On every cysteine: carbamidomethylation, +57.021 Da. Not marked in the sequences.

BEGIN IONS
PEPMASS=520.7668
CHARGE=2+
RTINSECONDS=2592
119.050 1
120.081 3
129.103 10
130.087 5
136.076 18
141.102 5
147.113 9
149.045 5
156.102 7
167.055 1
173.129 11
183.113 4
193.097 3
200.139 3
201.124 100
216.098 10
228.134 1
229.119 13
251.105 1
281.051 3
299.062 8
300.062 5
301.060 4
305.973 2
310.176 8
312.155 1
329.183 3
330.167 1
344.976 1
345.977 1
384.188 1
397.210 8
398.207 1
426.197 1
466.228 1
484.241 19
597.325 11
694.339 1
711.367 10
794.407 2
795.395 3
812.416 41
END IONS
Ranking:
* DITNISSYK (high, 99%)
PTMs: none
Theoretical neutral mass: 1039.5186 Da
Precursor error: +0.4 ppm
Bonds covered: 7 of 8
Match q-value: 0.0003
Protein: Transcriptional regulator, GntR family (CD630_13830, Q18BQ4)
Observed mass: 1039.519 Da
Order taken from the database: D1-I2
What each peak is:
a2	201.124
y7	812.416
y4	484.241
imm. Y	136.076
b2	229.119
y5	597.325
y6	711.367
int TN	216.098
y1-H2O	129.103
y1	147.113
y3	397.210
y2	310.176
y1-NH3	130.087
int ITN	329.183
int NI-CO	200.139
y7-NH3	795.395
y7-H2O	794.407
y6-NH3	694.339
int SY	251.105
int NI	228.134
b4-H2O	426.197
b3-H2O	312.155
y4-H2O	466.228
b3	330.167

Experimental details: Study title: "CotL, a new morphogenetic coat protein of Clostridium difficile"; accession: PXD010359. The sample derives from Clostridioides difficile 630. Conditions of this sample: strain: 630; material: spores; extract: total spore proteins, urea 8 M. The protease here was trypsin. Measured on Q Exactive HF (HCD).